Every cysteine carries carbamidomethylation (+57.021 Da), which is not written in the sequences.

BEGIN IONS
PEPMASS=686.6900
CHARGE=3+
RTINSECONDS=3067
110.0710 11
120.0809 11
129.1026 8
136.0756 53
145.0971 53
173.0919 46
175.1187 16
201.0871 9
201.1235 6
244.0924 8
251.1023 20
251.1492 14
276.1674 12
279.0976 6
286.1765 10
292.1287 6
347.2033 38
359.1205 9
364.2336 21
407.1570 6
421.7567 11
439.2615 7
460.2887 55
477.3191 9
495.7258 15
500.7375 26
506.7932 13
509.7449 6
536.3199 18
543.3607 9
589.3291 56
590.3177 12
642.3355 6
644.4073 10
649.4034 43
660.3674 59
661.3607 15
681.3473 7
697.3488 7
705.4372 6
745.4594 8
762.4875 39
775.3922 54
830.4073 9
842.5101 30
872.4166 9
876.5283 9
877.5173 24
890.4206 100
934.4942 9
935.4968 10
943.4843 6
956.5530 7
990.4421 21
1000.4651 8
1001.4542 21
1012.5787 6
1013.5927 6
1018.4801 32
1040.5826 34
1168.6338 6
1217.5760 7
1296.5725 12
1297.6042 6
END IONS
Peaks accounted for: y1 (175.12) | y2 (276.17) | y3 (347.20) | y4 (460.29) | y5 (589.33) | y6 (660.37) | y7 (775.39) | y8 (890.42) | y9 (1018.48) | y9^2 (509.74) | y11 (1296.57) | y14^2 (830.41) | y16^2 (943.48) | b2 (173.09) | b3 (286.18) | b5 (536.32) | b6 (649.40) | b7 (762.49) | b8 (877.52) | b8^2 (439.26) | b9 (1040.58) | b10 (1168.63) | b11^2 (642.34) | y8-H2O (872.42) | y9-H2O (1000.47) | y9-NH3 (1001.45) | y9-H2O^2 (500.74) | a2 (145.10) | a9 (1012.58) | int AE (201.09) | int QD (244.09) | int N(+0.98)Y-CO (251.10) | int IH (251.15) | int N(+0.98)Y (279.10) | int YQ (292.13) | int QDD (359.12) | int IIH (364.23) | int N(+0.98)YQ (407.16) | int IIHL (477.32) | immonium H (110.07) | immonium Y (136.08)
Interpretation: TAIIHLIN(+0.98)YQDDAELATR
Match confidence: near certain
Theoretical neutral mass: 2057.0429 Da
Backbone bonds with an ion: 16 of 17
Residues the ladder does not order: T1-A2

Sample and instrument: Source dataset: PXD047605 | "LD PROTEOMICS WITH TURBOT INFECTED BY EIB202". Material from Scophthalmus maximus was analysed. Sample details: material: liver lipid droplets; time: 48 hours post-injection; treatment: PBS injection (control). Proteolysis was carried out with trypsin. MS instrument: Q Exactive HF | fragmentation: HCD.